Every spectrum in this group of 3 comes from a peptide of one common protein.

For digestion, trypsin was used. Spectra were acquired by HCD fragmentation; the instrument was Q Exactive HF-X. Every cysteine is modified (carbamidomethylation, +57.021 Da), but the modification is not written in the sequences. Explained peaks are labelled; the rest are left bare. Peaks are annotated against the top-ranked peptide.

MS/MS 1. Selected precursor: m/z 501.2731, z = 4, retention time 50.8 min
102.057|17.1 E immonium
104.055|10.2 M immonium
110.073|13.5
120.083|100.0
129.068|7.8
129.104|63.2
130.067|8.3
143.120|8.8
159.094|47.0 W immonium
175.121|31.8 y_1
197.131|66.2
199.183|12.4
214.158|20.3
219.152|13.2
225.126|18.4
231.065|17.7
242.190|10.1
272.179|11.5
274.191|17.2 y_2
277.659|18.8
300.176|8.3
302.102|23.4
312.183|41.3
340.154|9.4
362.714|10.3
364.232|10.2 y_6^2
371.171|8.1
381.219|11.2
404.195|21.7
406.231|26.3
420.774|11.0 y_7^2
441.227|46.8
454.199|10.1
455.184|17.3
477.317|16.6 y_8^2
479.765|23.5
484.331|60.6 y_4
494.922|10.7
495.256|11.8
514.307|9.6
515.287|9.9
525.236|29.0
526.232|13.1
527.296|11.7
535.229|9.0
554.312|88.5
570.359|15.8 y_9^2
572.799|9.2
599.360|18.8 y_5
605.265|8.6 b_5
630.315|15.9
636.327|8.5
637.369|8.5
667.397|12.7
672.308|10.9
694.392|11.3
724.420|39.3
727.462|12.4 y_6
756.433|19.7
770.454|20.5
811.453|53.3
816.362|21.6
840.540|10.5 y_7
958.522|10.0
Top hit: TKEMDEEWLLKDPIVR 0.99
Likely interfering peptide: QLDDAFSGIIEHR, charge 3, m/z 500.93; its peaks: y_2 312.183, y_3 441.227, y_4 554.312, y_5 667.397, y_6 724.420, y_7 811.453, y_8 958.522

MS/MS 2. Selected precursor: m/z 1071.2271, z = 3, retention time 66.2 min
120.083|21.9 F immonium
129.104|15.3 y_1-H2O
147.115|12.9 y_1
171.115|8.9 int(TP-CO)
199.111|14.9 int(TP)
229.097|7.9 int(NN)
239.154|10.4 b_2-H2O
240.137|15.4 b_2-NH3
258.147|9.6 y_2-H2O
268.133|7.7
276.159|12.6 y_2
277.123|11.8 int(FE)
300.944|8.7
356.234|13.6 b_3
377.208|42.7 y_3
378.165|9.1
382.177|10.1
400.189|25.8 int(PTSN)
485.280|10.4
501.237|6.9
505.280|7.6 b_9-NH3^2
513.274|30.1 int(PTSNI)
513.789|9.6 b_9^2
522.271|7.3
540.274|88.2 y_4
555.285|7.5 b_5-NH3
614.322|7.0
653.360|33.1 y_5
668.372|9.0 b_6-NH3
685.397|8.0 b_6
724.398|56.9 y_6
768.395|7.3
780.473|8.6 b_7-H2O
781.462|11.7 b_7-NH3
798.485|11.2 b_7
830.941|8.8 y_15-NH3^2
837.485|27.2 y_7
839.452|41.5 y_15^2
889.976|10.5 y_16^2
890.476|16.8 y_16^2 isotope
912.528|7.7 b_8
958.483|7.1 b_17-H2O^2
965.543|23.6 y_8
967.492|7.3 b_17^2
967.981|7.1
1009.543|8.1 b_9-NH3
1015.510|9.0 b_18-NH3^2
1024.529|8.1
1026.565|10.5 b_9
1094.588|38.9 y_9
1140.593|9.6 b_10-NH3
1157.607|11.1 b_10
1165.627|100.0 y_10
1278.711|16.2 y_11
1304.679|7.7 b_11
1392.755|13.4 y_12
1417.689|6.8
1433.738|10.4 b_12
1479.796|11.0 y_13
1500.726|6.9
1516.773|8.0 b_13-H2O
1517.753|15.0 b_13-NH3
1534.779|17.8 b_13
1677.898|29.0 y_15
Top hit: QKVTDLLNNMFETPTSNIAEQIAIYTEK 0.99

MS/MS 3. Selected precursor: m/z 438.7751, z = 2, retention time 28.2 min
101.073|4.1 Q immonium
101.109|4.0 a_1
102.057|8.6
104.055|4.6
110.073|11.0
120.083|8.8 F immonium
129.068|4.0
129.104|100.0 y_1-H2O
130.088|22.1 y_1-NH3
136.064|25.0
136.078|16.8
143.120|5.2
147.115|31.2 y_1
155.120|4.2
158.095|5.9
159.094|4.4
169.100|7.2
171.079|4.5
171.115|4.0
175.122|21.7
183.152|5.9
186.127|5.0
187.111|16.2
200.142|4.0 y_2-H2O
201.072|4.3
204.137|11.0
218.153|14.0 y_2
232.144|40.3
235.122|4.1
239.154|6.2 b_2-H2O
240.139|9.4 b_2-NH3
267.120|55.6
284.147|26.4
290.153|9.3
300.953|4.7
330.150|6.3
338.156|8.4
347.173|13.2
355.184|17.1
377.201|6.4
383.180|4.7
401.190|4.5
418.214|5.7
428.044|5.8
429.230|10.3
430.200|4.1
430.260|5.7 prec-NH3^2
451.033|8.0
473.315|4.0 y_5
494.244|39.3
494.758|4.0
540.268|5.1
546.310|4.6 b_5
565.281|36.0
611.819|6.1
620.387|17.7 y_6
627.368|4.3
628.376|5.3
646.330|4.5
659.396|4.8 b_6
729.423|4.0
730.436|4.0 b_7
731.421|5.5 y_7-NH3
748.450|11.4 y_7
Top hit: KQFAAIAK 0.99

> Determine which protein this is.
Pyruvate dehydrogenase E1 component subunit alpha (pdhA, A0A1D2LH44, Brochothrix thermosphacta).

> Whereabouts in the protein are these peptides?
KQFAAIAK (14-21), TKEMDEEWLLKDPIVR (286-301), QKVTDLLNNMFETPTSNIAEQIAIYTEK (341-368).

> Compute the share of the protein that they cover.
Covered residues: 52/371 (14%).